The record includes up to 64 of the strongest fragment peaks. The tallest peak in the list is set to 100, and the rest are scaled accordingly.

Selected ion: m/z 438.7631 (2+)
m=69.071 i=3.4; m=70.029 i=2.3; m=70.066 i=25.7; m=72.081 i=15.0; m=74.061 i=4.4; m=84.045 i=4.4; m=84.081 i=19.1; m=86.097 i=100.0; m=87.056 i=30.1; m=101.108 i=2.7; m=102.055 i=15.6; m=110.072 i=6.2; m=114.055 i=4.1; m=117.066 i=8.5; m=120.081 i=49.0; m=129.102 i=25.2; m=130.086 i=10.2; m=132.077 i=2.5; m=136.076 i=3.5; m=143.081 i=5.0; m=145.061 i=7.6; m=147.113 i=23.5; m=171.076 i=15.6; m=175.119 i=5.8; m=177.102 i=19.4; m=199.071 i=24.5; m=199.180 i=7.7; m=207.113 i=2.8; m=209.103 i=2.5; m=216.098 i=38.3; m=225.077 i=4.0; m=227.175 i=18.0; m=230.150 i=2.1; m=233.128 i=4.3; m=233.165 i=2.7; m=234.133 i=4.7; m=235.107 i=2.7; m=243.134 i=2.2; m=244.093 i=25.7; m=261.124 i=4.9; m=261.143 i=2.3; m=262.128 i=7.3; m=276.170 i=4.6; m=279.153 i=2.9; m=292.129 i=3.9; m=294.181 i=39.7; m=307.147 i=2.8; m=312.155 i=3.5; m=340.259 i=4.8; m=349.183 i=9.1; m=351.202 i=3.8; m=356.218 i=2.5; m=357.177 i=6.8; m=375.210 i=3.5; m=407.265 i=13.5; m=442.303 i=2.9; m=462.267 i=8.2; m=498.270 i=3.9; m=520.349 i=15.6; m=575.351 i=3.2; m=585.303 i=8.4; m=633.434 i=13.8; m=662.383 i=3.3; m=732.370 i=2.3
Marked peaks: y1 +K = 147.113; y2 +F = 294.181; y3 +I = 407.265; y4 +L = 520.349; y5 +I = 633.434; b2 +[Carbamidomethyl]-GE = 244.093; b3 +I = 357.177; y1-H2O = 129.102; y1-NH3 = 130.086; y2-H2O = 276.170; a1 = 87.056; a2 = 216.098; internal-IL-CO = 199.180; internal-IL = 227.175; internal-EI = 243.134; internal-ILI = 340.259; internal-EIL = 356.218; E-H2O immonium = 84.045; K-NH3 immonium = 84.081; L/I immonium = 86.097; K immonium = 101.108; E immonium = 102.055; F immonium = 120.081
Assignment: [Carbamidomethyl]-GEILIFK (prob. 0.70)

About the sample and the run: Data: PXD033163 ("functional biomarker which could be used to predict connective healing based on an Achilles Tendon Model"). The sample under study is from Homo sapiens. Conditions of this sample: material: Achilles tendon biopsy; clinical group: acute Achilles tendon rupture; method: C18 nanoLC, Q Exactive HF, data-dependent HCD. The protease here was trypsin. Precursors were fragmented using HCD.